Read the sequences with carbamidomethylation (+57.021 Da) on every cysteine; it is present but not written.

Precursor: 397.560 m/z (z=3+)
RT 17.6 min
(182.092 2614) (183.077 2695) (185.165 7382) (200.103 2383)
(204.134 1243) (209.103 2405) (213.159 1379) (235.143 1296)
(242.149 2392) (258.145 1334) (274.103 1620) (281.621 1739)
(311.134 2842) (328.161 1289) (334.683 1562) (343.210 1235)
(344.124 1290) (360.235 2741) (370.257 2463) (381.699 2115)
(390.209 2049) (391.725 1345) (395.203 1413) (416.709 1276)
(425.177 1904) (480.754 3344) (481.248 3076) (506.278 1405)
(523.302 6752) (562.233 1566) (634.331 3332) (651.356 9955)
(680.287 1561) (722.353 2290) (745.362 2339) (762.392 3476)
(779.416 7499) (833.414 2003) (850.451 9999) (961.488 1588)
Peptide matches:
1. VLQAQQYRGK	99%
Modified residues: none; Elemental formula: C52H87N17O15; Theoretical neutral mass: 1189.6568 Da; Intensity explained: 62%; Cleavages seen: 7 of 9; Observed mass: 1189.658 Da
Peak assignments: 850.451: y7 | 651.356: y5 | 779.416: y6 | 185.165: a2 | 523.302: y4 | 762.392: y6-NH3 | 634.331: y5-NH3 | 481.248: y8-NH3²⁺ | 360.235: y3 | 242.149: internal-LQ | 200.103: internal-QA | 381.699: y6-NH3²⁺ | 390.209: y6²⁺ | 961.488: y8-NH3 | 213.159: b2 | 328.161: internal-QAQ | 204.134: y2 | 343.210: y3-NH3

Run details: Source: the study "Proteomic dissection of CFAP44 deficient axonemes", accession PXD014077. Origin (species): Leishmania mexicana MHOM/GT/2001/U1103. The sample: strain: MHOM/GT/2001/U1103 Cas9 T7; material: flagellar skeletons (axonemes) of promastigotes; genotype: parental (Cas9 T7); extract: detergent- and salt-insoluble flagellar skeleton fraction. Digestion enzyme: trypsin. Acquisition details: instrument Q Exactive, fragmentation HCD.